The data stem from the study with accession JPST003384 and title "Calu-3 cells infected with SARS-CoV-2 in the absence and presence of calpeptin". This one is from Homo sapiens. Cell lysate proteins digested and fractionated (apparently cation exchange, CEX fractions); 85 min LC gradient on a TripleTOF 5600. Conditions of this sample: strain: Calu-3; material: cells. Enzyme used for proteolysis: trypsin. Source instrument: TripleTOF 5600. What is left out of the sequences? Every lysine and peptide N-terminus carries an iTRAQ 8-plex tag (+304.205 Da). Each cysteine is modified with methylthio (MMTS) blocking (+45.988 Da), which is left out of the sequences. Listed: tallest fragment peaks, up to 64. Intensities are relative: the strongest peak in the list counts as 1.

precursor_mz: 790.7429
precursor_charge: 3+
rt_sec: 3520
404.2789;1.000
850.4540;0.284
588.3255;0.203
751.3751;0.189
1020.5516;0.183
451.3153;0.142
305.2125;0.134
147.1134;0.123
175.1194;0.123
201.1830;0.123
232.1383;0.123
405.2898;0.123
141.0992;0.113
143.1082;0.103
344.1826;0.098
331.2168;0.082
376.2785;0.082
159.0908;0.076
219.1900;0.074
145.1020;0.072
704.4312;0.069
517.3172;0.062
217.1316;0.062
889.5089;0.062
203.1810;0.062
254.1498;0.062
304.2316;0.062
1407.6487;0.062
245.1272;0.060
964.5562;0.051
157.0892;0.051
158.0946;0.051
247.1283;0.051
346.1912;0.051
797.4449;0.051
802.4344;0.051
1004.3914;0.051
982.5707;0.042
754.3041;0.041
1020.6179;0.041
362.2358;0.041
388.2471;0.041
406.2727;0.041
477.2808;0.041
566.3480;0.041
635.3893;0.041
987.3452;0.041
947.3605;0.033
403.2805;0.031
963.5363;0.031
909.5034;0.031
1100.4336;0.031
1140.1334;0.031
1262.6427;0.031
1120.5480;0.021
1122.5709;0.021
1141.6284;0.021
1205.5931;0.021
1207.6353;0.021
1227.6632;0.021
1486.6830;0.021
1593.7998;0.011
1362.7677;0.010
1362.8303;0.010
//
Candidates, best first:
- VPFESEDNQGIVYAWVGR: confident, 99%
Theoretical neutral mass: 2369.1959 Da | Explained intensity: 51% | Backbone bonds with an ion: 9 of 17 | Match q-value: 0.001 | Organism: Homo sapiens | Order not fixed by the main ion series: P2-D7, N8-Q9, A14-V16
Annotated peaks: 158.0946 y1-17, 159.0908 immonium W, 175.1194 y1, 217.1316 internal-PF-28, 232.1383 y2, 245.1272 internal-PF, 305.2125 tag ion, 376.2785 a1, 404.2789 b1, 588.3255 y5, 751.3751 y6, 850.4540 y7, 963.5363 y8, 1020.5516 y9, 1262.6427 y11, 1407.6487 b10